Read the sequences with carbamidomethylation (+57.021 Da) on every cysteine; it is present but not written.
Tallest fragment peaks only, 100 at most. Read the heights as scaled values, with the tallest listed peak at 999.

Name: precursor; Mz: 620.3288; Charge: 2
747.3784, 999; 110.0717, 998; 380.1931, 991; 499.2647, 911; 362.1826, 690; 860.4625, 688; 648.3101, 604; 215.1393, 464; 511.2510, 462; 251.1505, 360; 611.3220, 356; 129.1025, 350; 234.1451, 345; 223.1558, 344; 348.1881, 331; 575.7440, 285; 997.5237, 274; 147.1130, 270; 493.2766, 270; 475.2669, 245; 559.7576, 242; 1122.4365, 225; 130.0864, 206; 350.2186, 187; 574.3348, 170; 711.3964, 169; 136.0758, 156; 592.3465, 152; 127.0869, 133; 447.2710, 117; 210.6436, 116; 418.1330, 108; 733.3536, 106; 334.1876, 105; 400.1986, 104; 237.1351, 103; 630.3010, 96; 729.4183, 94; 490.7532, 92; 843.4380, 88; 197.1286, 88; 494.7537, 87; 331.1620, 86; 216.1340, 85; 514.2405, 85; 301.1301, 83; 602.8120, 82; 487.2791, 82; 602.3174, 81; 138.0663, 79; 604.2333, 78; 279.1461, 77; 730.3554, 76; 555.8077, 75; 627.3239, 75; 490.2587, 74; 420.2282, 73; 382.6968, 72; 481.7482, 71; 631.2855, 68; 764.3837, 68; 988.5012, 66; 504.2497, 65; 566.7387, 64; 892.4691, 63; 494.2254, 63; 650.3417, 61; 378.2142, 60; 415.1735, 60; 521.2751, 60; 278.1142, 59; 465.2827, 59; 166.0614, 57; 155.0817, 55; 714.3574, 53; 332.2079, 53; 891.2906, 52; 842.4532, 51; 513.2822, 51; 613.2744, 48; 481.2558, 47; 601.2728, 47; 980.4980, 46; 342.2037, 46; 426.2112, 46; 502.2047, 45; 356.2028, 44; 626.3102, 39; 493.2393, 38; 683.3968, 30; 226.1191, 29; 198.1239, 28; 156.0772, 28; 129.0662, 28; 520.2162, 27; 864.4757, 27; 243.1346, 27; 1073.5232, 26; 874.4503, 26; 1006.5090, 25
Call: EIHIVHYNSK
Posterior probability: 0.99
Formula: C56H86N16O16; Monoisotopic mass: 1238.6408 Da; Share of listed intensity explained: 79%; Taxon: Homo sapiens; Precursor neutral mass: 1238.643 Da; Residues the ladder does not order: none
Fragment assignments: {"147.1130": "y1", "234.1451": "y2", "348.1881": "y3", "511.2510": "y4", "648.3101": "y5", "747.3784": "y6", "860.4625": "y7", "997.5237": "y8", "499.2647": "y8++", "555.8077": "y9++", "243.1346": "b2", "380.1931": "b3", "493.2766": "b4", "592.3465": "b5", "892.4691": "b7", "1006.5090": "b8", "129.1025": "y1-H2O", "130.0864": "y1-NH3", "216.1340": "y2-H2O", "331.1620": "y3-NH3", "493.2393": "y4-H2O", "494.2254": "y4-NH3", "630.3010": "y5-H2O", "631.2855": "y5-NH3", "730.3554": "y6-NH3", "842.4532": "y7-H2O", "843.4380": "y7-NH3", "980.4980": "y8-NH3", "490.2587": "y8-H2O++", "490.7532": "y8-NH3++", "362.1826": "b3-H2O", "475.2669": "b4-H2O", "574.3348": "b5-H2O", "711.3964": "b6-H2O", "356.2028": "b6-H2O++", "874.4503": "b7-H2O", "988.5012": "b8-H2O", "494.7537": "b8-H2O++", "215.1393": "a2", "465.2827": "a4", "864.4757": "a7", "611.3220": "precursor-H2O++", "223.1558": "internal IH-CO", "237.1351": "internal VH", "251.1505": "internal IH", "278.1142": "internal YN", "301.1301": "internal HY", "350.2186": "internal HIV", "400.1986": "internal VHY", "415.1735": "internal HYN", "487.2791": "internal HIVH", "502.2047": "internal HYNS", "513.2822": "internal IVHY", "514.2405": "internal VHYN", "110.0717": "immonium H", "136.0758": "immonium Y"}

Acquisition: The specimen is from Homo sapiens. Recorded for this sample: material: stimulated saliva; extract: LysC and trypsin digest; method: nano-LC C18 reversed phase, Q Exactive HF, top12 DDA HCD. Fragmentation | HCD.